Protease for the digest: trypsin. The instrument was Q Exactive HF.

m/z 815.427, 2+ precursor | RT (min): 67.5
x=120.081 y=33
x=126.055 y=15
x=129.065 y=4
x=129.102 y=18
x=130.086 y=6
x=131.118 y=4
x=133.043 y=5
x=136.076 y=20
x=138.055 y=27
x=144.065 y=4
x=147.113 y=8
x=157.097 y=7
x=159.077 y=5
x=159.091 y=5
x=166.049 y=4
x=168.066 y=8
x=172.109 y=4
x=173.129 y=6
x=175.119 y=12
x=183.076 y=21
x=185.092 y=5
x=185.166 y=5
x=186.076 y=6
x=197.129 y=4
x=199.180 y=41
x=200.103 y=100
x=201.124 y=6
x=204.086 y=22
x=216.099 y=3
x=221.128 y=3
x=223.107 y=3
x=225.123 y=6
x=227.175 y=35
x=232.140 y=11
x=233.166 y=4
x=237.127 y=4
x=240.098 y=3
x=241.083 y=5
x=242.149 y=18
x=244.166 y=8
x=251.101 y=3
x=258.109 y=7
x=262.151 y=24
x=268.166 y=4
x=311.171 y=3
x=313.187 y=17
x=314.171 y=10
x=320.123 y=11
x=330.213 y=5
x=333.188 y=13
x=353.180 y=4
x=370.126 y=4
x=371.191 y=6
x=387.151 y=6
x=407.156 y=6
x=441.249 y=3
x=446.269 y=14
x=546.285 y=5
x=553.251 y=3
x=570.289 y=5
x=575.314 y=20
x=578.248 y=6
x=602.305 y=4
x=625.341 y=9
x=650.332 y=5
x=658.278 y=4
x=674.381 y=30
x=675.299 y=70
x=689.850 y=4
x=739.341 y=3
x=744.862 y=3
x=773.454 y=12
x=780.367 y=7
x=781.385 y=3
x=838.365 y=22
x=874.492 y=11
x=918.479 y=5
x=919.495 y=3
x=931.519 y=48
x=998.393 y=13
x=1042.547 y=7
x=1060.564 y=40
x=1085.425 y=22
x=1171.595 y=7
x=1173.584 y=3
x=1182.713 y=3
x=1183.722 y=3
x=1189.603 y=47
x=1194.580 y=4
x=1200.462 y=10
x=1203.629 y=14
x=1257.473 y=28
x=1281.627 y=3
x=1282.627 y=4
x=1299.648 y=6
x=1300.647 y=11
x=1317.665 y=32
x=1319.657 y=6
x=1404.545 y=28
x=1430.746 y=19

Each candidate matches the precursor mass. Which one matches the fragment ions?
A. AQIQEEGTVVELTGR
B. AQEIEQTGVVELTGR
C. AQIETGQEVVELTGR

The answer is A, AQIQEEGTVVELTGR. Ion matches (b and y): 17 for A, 10 for B and 11 for C.

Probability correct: 0.99
Marked peaks:
159.077  GT internal
172.109  a2
173.129  TV-28 internal
175.119  y1
183.076  b2-17
200.103  b2
201.124  TV internal
232.140  y2
240.098  QE-18 internal
242.149  QI internal
258.109  QE internal
313.187  b3
333.188  y3
353.180  IQE-18 internal
371.191  IQE internal
387.151  QEE internal
441.249  b4
446.269  y4
570.289  b5
575.314  y5
650.332  y12-18(2+)
674.381  y6
773.454  y7
874.492  y8
931.519  y9
1042.547  y10-18
1060.564  y10
1171.595  y11-18
1189.603  y11
1299.648  y12-18
1300.647  y12-17
1317.665  y12
1430.746  y13